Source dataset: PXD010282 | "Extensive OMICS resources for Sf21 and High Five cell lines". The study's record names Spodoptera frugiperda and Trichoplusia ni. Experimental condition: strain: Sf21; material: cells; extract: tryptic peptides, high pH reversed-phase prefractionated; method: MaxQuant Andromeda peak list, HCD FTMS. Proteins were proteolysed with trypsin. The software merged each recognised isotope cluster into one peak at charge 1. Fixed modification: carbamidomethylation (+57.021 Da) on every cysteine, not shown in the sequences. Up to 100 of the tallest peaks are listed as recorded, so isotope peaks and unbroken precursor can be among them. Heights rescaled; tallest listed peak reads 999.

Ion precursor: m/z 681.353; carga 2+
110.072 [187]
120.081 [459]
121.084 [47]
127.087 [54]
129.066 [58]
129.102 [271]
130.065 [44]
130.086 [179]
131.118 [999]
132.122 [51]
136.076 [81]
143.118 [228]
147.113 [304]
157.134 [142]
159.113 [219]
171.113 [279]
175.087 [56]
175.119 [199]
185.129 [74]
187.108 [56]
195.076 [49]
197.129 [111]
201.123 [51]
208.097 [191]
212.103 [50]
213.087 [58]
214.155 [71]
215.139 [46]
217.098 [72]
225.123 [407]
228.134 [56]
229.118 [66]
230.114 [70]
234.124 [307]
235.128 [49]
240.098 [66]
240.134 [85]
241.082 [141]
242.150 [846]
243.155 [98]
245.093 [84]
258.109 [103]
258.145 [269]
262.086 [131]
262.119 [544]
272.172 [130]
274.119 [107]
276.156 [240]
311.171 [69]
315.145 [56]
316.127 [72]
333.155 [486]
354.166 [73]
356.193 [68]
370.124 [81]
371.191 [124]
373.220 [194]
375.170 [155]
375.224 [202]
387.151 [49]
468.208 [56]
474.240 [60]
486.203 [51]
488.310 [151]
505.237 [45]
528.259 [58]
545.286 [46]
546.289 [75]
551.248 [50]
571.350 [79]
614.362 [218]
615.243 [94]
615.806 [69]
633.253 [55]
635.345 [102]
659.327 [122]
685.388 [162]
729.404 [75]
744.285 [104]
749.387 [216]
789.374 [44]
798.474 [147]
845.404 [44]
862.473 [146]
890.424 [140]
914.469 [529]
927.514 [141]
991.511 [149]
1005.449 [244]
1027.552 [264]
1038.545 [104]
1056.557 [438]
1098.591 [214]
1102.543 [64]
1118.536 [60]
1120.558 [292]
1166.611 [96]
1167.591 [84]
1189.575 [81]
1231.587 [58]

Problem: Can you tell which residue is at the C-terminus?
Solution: K, that is, lysine.

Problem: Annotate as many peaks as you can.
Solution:
147.113  y1 +K
276.156  y2 +E
375.224  y3 +V
488.310  y4 +L
635.345  y5 +M[+15.9949]
749.387  y6 +N
862.473  y7 +L
991.511  y8 +E
1120.558  y9 +E
242.150  b2 +LQ
371.191  b3 +E
129.102  y1-18
130.086  y1-17
258.145  y2-18
685.388  y6-64
798.474  y7-64
927.514  y8-64
1056.557  y9-64
1102.543  y9-18
1231.587  y10-17
615.806  y10-18^2+
225.123  b2-17
354.166  b3-17
214.155  a2
375.170  internal LNM[+15.9949]
387.151  internal QEE
474.240  internal NM[+15.9949]LV
243.155  b2 isotope

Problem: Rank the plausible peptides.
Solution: LQEELNM[+15.9949]LVEK (99%)

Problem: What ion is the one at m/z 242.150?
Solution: mz=242.150; ion=b2; description=the first 2 residues (LQ), charge 1+

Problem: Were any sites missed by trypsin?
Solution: Zero missed sites.

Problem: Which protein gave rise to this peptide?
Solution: 26S proteasome non-ATPase regulatory subunit 2 (LOC118269022, A0A2H1VIA1, Spodoptera frugiperda), residues 32 to 42; number of other genes with the same peptide: 1.

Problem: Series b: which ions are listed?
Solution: b2 and b3.